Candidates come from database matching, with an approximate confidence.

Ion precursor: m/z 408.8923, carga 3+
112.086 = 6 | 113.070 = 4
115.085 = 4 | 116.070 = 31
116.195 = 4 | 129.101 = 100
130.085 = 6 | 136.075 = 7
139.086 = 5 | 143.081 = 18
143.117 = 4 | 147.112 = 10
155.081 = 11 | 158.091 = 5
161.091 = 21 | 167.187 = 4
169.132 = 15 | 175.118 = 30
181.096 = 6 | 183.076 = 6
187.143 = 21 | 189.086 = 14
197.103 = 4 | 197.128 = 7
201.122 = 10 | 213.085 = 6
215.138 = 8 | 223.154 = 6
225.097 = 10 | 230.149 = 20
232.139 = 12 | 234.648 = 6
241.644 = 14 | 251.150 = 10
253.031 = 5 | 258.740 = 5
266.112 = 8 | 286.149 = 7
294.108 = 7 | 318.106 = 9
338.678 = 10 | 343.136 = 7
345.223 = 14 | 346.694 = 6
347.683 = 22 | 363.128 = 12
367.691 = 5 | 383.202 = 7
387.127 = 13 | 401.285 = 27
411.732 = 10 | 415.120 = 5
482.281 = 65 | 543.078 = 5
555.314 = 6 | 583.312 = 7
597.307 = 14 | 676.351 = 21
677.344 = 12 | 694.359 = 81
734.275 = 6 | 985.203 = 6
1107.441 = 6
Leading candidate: STLTKPN[Deamidated]HIGR (near certain, 99%)
Mods: deamidation on N7
Precursor error: -5.8 ppm
Bonds covered: 8 of 10
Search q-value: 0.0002
Precursor neutral mass: 1223.655 Da
Order not shown by the fragments: S1-T2, L3-T4
Fragment ions: y1+ (175.118) | y2+ (232.139) | y3+ (345.223) | y4+ (482.281) | y4++ (241.644) | y5+ (597.307) | y6+ (694.359) | y6++ (347.683) | y7++ (411.732) | b2+ (189.086) | y1-NH3+ (158.091) | a2+ (161.091) | imm(R-NH3) (112.086)

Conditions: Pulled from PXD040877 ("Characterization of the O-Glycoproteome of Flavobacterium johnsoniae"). The material is from Flavobacterium johnsoniae UW101. Sample details: strain: UW101; material: soluble fraction; extract: SDS-PAGE gel bands, trypsin digest. Proteins were digested with trypsin. MS/MS acquired on Orbitrap Fusion Lumos.